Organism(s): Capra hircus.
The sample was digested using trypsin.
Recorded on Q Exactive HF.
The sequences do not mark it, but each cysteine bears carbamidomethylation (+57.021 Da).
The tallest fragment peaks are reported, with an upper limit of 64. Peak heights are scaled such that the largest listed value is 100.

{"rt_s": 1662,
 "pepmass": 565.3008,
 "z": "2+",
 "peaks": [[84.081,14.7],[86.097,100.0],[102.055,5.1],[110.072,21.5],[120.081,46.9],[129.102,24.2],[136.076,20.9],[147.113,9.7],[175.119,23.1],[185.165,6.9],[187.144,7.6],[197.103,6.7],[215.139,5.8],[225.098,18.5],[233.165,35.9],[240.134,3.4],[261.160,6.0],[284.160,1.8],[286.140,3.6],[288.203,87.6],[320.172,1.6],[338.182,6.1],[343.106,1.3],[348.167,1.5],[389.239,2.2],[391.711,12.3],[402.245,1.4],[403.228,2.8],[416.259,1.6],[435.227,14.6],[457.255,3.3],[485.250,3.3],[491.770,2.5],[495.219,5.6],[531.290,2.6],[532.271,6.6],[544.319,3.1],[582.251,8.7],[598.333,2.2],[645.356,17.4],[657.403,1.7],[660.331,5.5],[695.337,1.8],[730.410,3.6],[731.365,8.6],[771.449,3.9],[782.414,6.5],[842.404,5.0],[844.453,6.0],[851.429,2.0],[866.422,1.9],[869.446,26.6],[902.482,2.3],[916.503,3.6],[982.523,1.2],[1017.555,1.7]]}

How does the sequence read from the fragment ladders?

Precursor m/z 565.3008, charge 2+, neutral mass 1128.587 Da.

y ions: C-terminus first, starting mass water plus a proton (19.018):
y1 175.119: +156.101 = R
y2 288.203: +113.084 = L/I
y3 403.228: +115.025 = D
y4 532.271: +129.043 = E
y5 645.356: +113.085 = L/I
y6 782.414: +137.058 = H
y7 869.446: +87.032 = S
y8 982.523: +113.077 = L/I
The gap from the last y ion to the whole peptide (MH+) is 147.07, which corresponds to F

b ladder, starting at 1.007 for a proton, read from the N-terminus:
b2 261.160: +260.153 = possibly F + L/I
b4 485.250: +224.090 = possibly H + S
b5 598.333: +113.083 = L/I
b7 842.404: +244.071 = possibly D + E, or M(+15.99) + P
What remains between the final b ion and the whole peptide (MH+, less water)? 269.18 = possibly L/I + R

This spectrum was matched to FISHLEDIR, which has a computed mass of 1128.593 Da. Note that the steps do not separate L from I.

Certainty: probable, 90%
Ions assigned:
mz,ion
175.119,y1
288.203,y2
403.228,y3
532.271,y4
645.356,y5
782.414,y6
391.711,y6++
869.446,y7
435.227,y7++
982.523,y8
491.770,y8++
261.160,b2
485.250,b4
598.333,b5
842.404,b7
851.429,y7-H2O
233.165,a2
457.255,a4
197.103,int SH-CO
225.098,int SH
320.172,int ISH-H2O
338.182,int ISH
495.219,int HLED
86.097,Imm-L/I
102.055,Imm-E
110.072,Imm-H
120.081,Imm-F